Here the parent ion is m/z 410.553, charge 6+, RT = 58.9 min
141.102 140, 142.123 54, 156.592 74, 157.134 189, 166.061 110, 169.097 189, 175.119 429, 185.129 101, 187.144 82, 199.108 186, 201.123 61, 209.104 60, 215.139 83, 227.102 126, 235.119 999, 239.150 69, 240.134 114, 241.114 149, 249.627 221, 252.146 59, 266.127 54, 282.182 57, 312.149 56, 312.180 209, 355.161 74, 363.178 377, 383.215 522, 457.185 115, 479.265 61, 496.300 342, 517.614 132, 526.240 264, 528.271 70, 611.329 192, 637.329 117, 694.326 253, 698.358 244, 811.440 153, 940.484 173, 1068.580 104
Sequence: PHQYPALTPEQKKELSDIAHR (confidence 99%)
Modifications: none | Chemical formula: C109H172N32O33 | Calculated mass: 2457.2765 Da | Protein match: Fructose-bisphosphate aldolase (ALDOA, A0A3Q2L254)
Peak identities:
235.119  b2
383.215  y3
175.119  y1
363.178  b3
496.300  y4
526.240  b4
694.326  b6
698.358  y6
312.180  y2
611.329  y5
157.134  int. AL-CO
169.097  int. PA
199.108  int. TP
940.484  y8
811.440  y7
141.102  int. PA-CO
517.614  y13+++
227.102  int. PE
1068.580  y9
185.129  int. AL
215.139  int. LT
187.144  int. LT-CO
156.592  y2++
355.161  int. PEQ
201.123  int. LS
209.104  int. AH
282.182  int. PAL
312.149  b5++
266.127  int. HQ

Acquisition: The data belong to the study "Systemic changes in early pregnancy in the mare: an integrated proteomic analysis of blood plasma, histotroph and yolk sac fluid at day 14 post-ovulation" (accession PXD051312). The sample was obtained from Equus caballus. The study examines systemic proteome changes in early equine pregnancy by comparing blood plasma from pregnant and non-pregnant Thoroughbred mares at day 14 after ovulation. Plasma results were aligned with proteomes of uterine fluid (histotroph) and conceptus yolk sac fluid from 14-day pregnant mares. The enzyme used for digestion was trypsin. Tandem mass spectra were obtained by HCD.